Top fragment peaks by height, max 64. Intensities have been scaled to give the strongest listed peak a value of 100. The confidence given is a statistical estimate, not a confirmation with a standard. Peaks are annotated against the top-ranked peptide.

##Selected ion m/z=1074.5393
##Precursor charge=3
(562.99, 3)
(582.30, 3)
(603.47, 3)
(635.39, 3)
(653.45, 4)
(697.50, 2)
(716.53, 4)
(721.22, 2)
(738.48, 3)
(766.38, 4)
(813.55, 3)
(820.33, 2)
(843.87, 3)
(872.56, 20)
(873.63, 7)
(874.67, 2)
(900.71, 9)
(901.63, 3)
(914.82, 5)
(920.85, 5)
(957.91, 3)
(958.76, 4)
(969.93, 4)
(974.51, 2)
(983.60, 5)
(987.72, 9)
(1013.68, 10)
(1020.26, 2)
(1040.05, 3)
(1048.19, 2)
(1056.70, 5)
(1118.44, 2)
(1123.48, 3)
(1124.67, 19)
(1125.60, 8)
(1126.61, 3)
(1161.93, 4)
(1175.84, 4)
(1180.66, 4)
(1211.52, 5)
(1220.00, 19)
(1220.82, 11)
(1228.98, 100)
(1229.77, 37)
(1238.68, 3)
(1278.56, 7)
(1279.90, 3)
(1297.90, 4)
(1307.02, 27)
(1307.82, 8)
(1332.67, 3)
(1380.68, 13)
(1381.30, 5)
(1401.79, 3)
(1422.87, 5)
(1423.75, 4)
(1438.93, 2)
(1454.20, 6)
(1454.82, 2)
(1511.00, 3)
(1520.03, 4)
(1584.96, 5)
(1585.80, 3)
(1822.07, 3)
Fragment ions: 603.47: y5; 716.53: y6; 872.56: y8; 873.63: y8 isotope; 900.71: y17++; 987.72: y9; 1118.44: b21++; 1124.67: y10; 1125.60: y10 isotope; 1220.00: y23-H2O++; 1228.98: y23++; 1307.02: y25++; 1380.68: y26++; 1422.87: b13; 1423.75: b13 isotope; 1822.07: b18
Ranked matches:
#1 AIMFFGVPNSKDDIGTGAYIHDGVIQQATR (high)
PTMs: none; Molecular formula: C143H221N39O44S; Precursor error: -0.5 ppm; Matched intensity: 53%; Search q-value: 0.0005; Observed mass: 3220.596 Da; Order not shown by the fragments: A1-F4, G6-V7, P8-D13, I14-A18, Y19-I20, G23-V24, Q26-R30

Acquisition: The material is from Staphylococcus aureus subsp. aureus str. Newman. The enzyme used for digestion was trypsin. Fragment m/z values are accurate only to about 0.5.